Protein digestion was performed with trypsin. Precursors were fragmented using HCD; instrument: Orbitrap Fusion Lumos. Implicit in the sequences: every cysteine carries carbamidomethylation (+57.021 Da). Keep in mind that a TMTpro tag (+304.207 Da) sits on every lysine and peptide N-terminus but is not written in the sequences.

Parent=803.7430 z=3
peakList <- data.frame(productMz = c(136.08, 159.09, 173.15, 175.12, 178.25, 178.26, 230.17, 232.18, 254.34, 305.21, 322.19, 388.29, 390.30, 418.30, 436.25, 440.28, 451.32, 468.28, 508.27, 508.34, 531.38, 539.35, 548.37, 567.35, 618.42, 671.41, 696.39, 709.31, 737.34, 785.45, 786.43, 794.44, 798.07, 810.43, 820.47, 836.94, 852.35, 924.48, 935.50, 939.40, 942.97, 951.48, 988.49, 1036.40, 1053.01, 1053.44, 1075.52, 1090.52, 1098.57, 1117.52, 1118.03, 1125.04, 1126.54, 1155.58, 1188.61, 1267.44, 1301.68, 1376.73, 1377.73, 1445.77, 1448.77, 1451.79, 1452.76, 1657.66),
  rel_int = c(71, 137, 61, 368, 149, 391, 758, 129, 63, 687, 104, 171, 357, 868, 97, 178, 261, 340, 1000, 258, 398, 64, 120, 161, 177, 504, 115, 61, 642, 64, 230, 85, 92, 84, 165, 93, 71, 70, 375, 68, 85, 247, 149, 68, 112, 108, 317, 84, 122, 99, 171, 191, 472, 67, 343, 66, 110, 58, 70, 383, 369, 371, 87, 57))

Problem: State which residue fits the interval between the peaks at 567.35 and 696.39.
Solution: The gap comes to 129.04. The residue that fits is glutamate (E), residue mass 129.04.

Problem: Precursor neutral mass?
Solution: 2408.207 Da = 3 × (m/z − 1.00728).

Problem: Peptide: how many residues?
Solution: Number of residues: 14.

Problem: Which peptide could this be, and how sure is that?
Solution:
  YVENNKNSDNDWFR, 99%

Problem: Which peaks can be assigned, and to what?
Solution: 175.12 is y1; 322.19 is y2; 508.27 is y3; 737.34 is y5; 939.40 is y7; 1053.44 is y8; 468.28 is b1; 567.35 is b2; 696.39 is b3; 810.43 is b4; 924.48 is b5; 836.94 is b9++; 951.48 is b11++; 942.97 is b11-NH3++; 440.28 is a1; 539.35 is a2; 798.07 is precursor-NH3+++; 136.08 is imm(Y); 159.09 is imm(W); 305.21 is intact tag

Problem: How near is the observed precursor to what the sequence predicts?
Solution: Computed m/z 803.7408, giving +2.7 ppm error.

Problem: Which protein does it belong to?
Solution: Ubiquitin-fold modifier-conjugating enzyme 1 (Ufc1, Q9CR09), residues 42 to 55.

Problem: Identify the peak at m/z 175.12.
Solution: m/z 175.12 = y1; the last residue (R), charge 1+.

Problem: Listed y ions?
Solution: y1, y2, y3, y5, y7 and y8.